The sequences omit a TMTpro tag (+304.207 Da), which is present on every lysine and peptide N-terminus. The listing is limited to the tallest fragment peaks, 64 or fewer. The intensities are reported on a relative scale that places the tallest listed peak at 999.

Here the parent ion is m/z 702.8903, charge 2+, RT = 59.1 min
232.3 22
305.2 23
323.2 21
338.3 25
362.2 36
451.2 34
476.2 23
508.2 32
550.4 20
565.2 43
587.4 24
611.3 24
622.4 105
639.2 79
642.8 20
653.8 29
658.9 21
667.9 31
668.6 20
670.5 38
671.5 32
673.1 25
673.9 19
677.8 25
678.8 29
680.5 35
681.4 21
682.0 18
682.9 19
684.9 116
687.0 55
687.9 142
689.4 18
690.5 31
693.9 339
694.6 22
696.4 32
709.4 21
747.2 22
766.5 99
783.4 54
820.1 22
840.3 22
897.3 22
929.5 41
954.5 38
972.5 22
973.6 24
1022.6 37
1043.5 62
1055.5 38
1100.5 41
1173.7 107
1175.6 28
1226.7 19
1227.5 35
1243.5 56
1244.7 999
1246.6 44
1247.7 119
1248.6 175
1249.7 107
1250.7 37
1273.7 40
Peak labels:
y1	451.2
y3	622.4
y4	709.4
y5	766.5
b3	639.2
b4	696.4
b5	783.4
b6	840.3
b7	954.5
a3	611.3
prec-H2O++	693.9
Interpretation: NYGGSGNK
Assignment confidence: 0.95
Other possibilities: NGYGSGNK (0.05)
Chemical formula: C48[13C]14H99N13[15N]4O19
Precursor mass error: +0.4 ppm
Intensity explained: 21%
Backbone bonds with an ion: 5 of 7
Protein match: Ig-like domain-containing protein (Q6PIR9)
Position in protein: 113-120
Order not fixed by the main ion series: N1-G3

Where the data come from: Sample: Mus musculus. The sample: strain: E14 embryonic stem cells, DPY30-mAID; material: cells; extract: immunoprecipitate; mixed conditions: vehicle (DMSO) 0 h and auxin 8 h; anti-RNA polymerase II and IgG control pull-downs. Digestion protease: trypsin. Instrument: Orbitrap Fusion Lumos; fragmentation: CID. Fragment masses are of low resolution, good to about 0.5 m/z.